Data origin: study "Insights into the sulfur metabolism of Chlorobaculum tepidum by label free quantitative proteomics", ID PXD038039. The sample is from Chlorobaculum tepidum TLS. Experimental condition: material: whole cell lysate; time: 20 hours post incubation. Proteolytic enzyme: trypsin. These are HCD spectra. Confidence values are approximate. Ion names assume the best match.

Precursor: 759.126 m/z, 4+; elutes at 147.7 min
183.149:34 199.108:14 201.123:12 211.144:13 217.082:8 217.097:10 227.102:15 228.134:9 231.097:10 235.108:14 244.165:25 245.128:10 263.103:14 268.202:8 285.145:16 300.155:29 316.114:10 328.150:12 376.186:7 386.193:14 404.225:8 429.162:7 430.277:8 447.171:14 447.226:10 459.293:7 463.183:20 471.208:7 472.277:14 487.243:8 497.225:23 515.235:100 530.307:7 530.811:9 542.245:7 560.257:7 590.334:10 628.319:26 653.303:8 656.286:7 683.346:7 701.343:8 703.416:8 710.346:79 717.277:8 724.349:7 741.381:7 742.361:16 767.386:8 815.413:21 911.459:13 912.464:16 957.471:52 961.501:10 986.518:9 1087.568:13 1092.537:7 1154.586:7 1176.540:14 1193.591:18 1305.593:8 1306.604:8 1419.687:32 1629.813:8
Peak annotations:
244.165,y2
459.293,y4
590.334,y5
703.416,y6
961.501,y8
1092.537,y9
1193.591,y10
1419.687,y12
710.346,y12^2
1629.813,y14
815.413,y14^2
263.103,b2
463.183,b4
1176.540,b11
1305.593,b12
653.303,b12^2
701.343,y12-18^2
742.361,b14-18^2
235.108,a2
316.114,internal DEA
328.150,internal PET
717.277,internal PETMEE
1306.604,b12+i
Shortlist:
* FDEAIKEATGNEVPLPETMEEIMSKPK (0.99)
Modifications: none
Elemental formula: C132H213N31O46S2
Taxon: Chlorobaculum tepidum